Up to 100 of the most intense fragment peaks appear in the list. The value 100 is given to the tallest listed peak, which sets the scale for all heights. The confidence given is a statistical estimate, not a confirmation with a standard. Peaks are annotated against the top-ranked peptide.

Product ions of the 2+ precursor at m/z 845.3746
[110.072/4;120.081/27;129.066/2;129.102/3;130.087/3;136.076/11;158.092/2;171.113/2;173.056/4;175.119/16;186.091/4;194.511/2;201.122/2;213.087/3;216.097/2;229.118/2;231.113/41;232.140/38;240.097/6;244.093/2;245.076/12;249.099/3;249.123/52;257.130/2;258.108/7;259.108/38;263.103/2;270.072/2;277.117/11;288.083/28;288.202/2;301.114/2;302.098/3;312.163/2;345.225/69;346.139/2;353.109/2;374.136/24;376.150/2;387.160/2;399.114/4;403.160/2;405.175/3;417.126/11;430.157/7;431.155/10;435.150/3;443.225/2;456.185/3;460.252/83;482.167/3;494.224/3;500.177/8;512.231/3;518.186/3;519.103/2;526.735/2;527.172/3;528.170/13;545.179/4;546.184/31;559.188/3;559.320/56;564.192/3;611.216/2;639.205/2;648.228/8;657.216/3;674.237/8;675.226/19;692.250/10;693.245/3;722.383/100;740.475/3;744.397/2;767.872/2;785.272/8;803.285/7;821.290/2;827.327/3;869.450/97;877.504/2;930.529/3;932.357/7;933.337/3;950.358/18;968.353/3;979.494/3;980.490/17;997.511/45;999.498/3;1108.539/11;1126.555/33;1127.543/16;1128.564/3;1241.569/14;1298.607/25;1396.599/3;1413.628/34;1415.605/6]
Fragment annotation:
ion	m/z
y1 +R	175.119
y2 +G	232.140
y3 +L	345.225
y4 +D	460.252
y5 +V	559.320
y6 +Y	722.383
y7 +F	869.450
y8 +Q	997.511
y9 +E	1126.555
y10 +D	1241.569
y11 +G	1298.607
y12 +D	1413.628
b2 +EF	277.117
b5 +DGD	564.192
b7 +EQ	821.290
b8 +F	968.353
y1-17	158.092
y4-17	443.225
y8-18	979.494
y8-17	980.490
y9-18	1108.539
y12-17	1396.599
b2-18	259.108
b3-18	374.136
b4-18	431.155
b5-18	546.184
b6-18	675.226
b7-18	803.285
b8-18	950.358
a2	249.123
int. LG	171.113
int. DG	173.056
int. DL-28	201.122
int. DL	229.118
int. EQ-18	240.097
int. DE	245.076
int. EQ	258.108
int. FD	263.103
int. DGD	288.083
int. GDE	302.098
int. EQF	405.175
int. DGDE	417.126
int. GDEQ	430.157
int. FDGD	435.150
Imm-F	120.081
Imm-Y	136.076
Best candidate: EFDGDEQFYVDLGR
Est. probability: 99%
Other contenders: -
PTMs: none; Chemical formula: C75H104N18O27; Error: +1.7 ppm; Bonds covered: 12 of 13; Source protein: HLA class II histocompatibility antigen, DQ alpha 1 chain (HLA-DQA1, P01909); Position in protein: 51-64; Order not fixed by the main ion series: E1-F2

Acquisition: Sample organism: Homo sapiens. Note that fragmentation was by HCD.